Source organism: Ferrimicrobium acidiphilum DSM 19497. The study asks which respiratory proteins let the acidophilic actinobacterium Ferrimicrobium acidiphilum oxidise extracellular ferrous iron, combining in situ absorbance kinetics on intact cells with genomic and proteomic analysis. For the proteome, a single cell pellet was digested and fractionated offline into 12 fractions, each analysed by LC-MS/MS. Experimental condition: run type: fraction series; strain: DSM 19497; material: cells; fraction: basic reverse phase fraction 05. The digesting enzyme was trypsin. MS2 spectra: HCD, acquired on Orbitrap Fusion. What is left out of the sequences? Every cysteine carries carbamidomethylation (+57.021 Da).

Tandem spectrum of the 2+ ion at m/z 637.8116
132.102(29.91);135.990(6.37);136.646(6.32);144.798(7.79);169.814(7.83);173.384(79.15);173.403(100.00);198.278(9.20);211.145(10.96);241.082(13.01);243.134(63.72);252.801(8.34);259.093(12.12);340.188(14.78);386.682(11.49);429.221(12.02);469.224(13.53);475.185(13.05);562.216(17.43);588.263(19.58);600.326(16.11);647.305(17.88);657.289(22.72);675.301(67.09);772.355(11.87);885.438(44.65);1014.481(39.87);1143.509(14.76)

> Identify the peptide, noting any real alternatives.
SPDFDLPIEEL
Est. probability: 0.98

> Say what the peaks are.
y1 132.102, int LP 211.145, int EE-H2O 241.082, y2-H2O 243.134, int EE 259.093, int PIE 340.188, int PDFD 475.185, b5 562.216, y5 600.326, a6 647.305, b6-H2O 657.289, b6 675.301, b7 772.355, b8 885.438, b9 1014.481

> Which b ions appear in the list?
b5, b6, b7, b8 and b9.

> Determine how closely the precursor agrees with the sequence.
The deviation from the calculated m/z of 637.8112 is +0.7 ppm.

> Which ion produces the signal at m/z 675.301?
The peak at m/z 675.301 is the ion b6, which here means the first 6 residues (SPDFDL), charge 1+.

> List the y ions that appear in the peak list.
y1 and y5.